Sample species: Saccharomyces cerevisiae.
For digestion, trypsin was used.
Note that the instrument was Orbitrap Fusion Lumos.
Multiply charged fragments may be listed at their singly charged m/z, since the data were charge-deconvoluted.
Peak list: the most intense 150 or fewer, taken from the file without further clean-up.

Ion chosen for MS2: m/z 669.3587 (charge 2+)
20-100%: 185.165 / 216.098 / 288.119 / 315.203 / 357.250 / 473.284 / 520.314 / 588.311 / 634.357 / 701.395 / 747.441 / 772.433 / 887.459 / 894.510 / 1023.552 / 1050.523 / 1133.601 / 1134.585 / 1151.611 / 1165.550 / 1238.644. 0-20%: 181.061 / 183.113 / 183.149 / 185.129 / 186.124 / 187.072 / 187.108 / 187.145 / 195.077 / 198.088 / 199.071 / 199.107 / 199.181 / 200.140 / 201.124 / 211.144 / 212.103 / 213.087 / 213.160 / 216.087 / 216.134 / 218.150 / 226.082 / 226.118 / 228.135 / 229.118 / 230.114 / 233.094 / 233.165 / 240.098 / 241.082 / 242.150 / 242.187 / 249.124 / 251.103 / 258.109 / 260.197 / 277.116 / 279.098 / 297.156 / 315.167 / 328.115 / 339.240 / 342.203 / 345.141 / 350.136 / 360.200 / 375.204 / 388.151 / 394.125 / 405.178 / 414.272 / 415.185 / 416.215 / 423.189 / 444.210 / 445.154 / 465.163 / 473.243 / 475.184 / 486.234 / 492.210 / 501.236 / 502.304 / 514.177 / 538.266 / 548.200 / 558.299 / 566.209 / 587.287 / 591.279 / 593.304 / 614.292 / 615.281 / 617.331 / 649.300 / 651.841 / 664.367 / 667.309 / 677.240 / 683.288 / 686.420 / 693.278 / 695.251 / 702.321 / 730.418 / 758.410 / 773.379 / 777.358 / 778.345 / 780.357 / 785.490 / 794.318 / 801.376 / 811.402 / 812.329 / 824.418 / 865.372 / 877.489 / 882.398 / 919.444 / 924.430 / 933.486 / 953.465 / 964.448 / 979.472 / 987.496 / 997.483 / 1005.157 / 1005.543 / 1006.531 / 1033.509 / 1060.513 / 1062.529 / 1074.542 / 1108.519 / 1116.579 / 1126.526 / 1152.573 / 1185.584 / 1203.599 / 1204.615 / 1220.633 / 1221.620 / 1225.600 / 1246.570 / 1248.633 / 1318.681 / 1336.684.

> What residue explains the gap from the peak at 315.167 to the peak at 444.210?
Subtraction gives 129.043, which matches the residue mass of glutamate (E) (129.043).

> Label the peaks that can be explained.
260.20 y2; 357.25 y3; 520.31 y4; 634.36 y5; 747.44 y6; 894.51 y7; 1023.55 y8; 1151.61 y9; 1238.64 y10; 187.11 b2; 315.17 b3; 444.21 b4; 591.28 b5; 242.19 y2-H2O; 339.24 y3-H2O; 502.30 y4-H2O; 617.33 y5-NH3; 730.42 y6-NH3; 877.49 y7-NH3; 1005.54 y8-H2O; 1006.53 y8-NH3; 1133.60 y9-H2O; 1134.59 y9-NH3; 1220.63 y10-H2O; 1221.62 y10-NH3; 297.16 b3-H2O; 801.38 b7-NH3; 964.45 b8-NH3; 1060.51 b9-H2O; 416.22 a4; 183.15 int. PI-CO; 198.09 int. SQ-H2O; 200.14 int. LN-CO; 211.14 int. PI; 216.10 int. SQ; 228.14 int. LN; 230.11 int. QE-CO; 240.10 int. QE-H2O; 258.11 int. QE; 345.14 int. SQE; 375.20 int. FLN; 405.18 int. QEF; 492.21 int. SQEF; 538.27 int. FLNY

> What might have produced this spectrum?
VSQEFLNYPIK [high]

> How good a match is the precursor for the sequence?
The calculated value is m/z 669.3586, and the resulting error is +0.1 ppm.